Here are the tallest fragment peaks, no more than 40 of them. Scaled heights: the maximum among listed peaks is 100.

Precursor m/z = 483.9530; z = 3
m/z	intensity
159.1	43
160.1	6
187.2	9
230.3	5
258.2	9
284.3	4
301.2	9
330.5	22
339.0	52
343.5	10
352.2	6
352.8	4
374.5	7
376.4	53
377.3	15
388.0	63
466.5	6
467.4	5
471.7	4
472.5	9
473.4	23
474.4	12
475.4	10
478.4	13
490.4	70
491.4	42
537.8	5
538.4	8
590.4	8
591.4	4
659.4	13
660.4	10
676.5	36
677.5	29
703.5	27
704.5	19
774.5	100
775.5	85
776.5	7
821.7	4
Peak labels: 159.1 [Imm-W], 339.0 [y3++], 343.5 [b5-H2O++], 352.2 [b5++], 374.5 [y4++], 376.4 [y1], 377.3 [y1 13C], 388.0 [b6++], 471.7 [b7-H2O++], 473.4 [y2-NH3], 478.4 [p-H2O+++], 490.4 [y2], 537.8 [b8++], 590.4 [b4], 659.4 [y3-NH3], 676.5 [y3], 703.5 [b5], 774.5 [b6]
Matches:
1) [TMT6plex]-SSVSLAWNK[TMT6plex]: 0.99
Theoretical neutral mass: 1448.8393 Da
Explained intensity: 63%
Cleavages seen: 5 of 8
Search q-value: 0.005
Organism: Mus musculus
Observed mass: 1448.837 Da
Order taken from the database: S1-S4

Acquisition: Biological source: Mus musculus. Sample conditions: strain: Diversity Outbred; material: heart; mixed in run: 10 mice of ages 6, 12 and 18 months, both sexes. The protease here was trypsin. Mass spectrometer Orbitrap Fusion, fragmentation CID. Fragment tolerance: 0.5 m/z.